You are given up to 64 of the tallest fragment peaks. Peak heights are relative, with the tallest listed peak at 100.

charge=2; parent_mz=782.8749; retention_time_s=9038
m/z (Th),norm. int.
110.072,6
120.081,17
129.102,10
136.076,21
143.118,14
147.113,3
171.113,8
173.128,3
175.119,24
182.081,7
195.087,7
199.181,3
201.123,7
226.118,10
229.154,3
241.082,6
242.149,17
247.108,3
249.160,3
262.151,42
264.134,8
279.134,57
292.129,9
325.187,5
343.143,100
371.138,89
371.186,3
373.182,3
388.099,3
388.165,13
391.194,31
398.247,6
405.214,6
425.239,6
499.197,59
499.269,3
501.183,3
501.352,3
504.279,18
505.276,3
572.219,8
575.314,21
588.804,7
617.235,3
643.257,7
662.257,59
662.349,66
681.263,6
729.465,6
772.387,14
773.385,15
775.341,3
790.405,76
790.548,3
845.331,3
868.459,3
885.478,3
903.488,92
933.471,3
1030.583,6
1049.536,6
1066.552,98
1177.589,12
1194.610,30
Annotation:
175.119 y1
262.151 y2
391.194 y3
504.279 y4
575.314 y5
662.349 y6
790.405 y7
903.488 y8
1066.552 y9
1194.610 y10
371.138 b4
499.197 b5
662.257 b6
775.341 b7
373.182 y3-H2O
772.387 y7-H2O
773.385 y7-NH3
885.478 y8-H2O
1177.589 y10-NH3
588.804 y10-H2O²⁺
343.143 a4
143.118 internal GI-CO
171.113 internal GI
242.149 internal IQ
264.134 internal QY-CO
292.129 internal QY
405.214 internal IQY
136.076 immonium Y
Interpretation: C[+39.9949]GGIQYLQSAIESR - 0.70

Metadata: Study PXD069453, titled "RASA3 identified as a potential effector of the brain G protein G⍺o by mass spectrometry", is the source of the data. Organism of origin: Mus musculus. Recorded for this sample: material: whole brain lysate immunoprecipitate; treatment: anti-Gαo IP, GDP; dose: 100 µM nucleotide; extract: gel plug in-gel tryptic digest. Peptides were produced with trypsin as the protease. Spectra from Q Exactive Plus.